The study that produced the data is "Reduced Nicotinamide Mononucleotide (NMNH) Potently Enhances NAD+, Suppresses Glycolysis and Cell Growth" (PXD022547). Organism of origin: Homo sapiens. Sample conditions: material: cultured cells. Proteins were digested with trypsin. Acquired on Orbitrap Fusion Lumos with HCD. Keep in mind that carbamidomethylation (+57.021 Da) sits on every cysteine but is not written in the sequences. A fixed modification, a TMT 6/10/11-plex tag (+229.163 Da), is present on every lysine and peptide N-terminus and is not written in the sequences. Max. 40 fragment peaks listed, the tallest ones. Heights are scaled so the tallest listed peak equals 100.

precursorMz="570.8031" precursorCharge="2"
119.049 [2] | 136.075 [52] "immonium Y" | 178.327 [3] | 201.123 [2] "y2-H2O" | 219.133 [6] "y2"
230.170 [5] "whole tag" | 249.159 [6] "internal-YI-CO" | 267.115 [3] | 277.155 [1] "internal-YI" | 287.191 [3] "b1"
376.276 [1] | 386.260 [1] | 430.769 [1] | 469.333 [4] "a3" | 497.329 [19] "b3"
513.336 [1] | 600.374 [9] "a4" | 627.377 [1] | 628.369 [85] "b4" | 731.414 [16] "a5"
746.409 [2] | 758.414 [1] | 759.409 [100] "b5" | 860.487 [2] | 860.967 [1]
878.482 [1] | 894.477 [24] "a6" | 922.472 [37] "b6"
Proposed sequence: GPLMMYIS - near certain, 98%
Formula: C49[13C]4H86N9[15N]O13S2 | Monoisotopic mass: 1139.5922 Da | Intensity explained: 94% | Neutral mass: 1139.592 Da | Peptide ends: one end was not made by the enzyme | Stretches of unproven order: P2-L3, I7-S8